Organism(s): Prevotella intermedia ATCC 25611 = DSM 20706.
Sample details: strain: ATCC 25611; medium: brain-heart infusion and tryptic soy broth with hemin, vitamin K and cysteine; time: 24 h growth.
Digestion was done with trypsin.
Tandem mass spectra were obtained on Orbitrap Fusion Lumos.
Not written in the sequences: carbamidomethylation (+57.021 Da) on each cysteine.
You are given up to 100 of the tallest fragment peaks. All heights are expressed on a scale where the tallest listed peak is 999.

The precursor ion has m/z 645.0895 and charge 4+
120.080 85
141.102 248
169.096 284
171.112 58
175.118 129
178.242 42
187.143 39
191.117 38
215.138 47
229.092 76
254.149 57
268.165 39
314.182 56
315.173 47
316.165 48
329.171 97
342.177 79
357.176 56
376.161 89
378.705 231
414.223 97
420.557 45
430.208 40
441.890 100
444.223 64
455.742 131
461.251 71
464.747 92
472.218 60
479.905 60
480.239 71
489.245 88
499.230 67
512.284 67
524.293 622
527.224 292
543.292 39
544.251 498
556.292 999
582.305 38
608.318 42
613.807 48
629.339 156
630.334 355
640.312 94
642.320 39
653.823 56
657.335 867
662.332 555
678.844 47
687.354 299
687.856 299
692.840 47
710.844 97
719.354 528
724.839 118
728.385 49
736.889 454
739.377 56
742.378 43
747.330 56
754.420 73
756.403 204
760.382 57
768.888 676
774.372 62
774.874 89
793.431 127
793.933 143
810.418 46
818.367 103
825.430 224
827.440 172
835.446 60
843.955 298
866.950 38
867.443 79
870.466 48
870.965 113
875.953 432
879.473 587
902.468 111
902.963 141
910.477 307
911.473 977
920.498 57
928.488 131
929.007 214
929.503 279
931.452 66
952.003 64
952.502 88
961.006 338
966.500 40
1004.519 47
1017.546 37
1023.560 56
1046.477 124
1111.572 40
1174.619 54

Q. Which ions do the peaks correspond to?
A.
175.118  y1 +R
1111.572  y9
556.292  y9++
613.807  y10++ +D
662.332  y11++ +P
441.890  y11+++
719.354  y12++ +N
479.905  y12+++
768.888  y13++ +V
825.430  y14++ +I
875.953  y15++ +T
911.473  y16++ +A
961.006  y17++ +V
1017.546  y18++ +I
169.096  b2 +PA
316.165  b3 +F
430.208  b5 +GG
544.251  b6 +N
657.335  b7 +I
756.403  b8 +V
827.440  b9 +A
928.488  b10 +T
754.420  y7-CH4SO
524.293  y9-CH4SO++
630.334  y11-CH4SO++
653.823  y11-NH3++
687.354  y12-CH4SO++
710.844  y12-NH3++
736.889  y13-CH4SO++
760.382  y13-NH3++
793.431  y14-CH4SO++
843.955  y15-CH4SO++
866.950  y15-H2O++
867.443  y15-NH3++
879.473  y16-CH4SO++
902.468  y16-H2O++
902.963  y16-NH3++
929.007  y17-CH4SO++
952.003  y17-H2O++
527.224  b6-NH3
640.312  b7-NH3
739.377  b8-NH3
810.418  b9-NH3
910.477  b10-H2O
1023.560  b11-H2O
141.102  a2
629.339  a7
171.112  int(VA)
187.143  int(TI-CO)
215.138  int(TI)
229.092  int(GGN)
342.177  int(GGNI)
376.161  int(FGGN)
120.080  immonium F
480.239  y12+++ iso1
687.856  y12-CH4SO++ iso1
793.933  y14-CH4SO++ iso1
929.503  y17-CH4SO++ iso1
952.502  y17-H2O++ iso1

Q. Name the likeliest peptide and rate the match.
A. PAFGGNIVATIVNPDHRPQM[Oxidation]ATVR (fairly confident, 95%)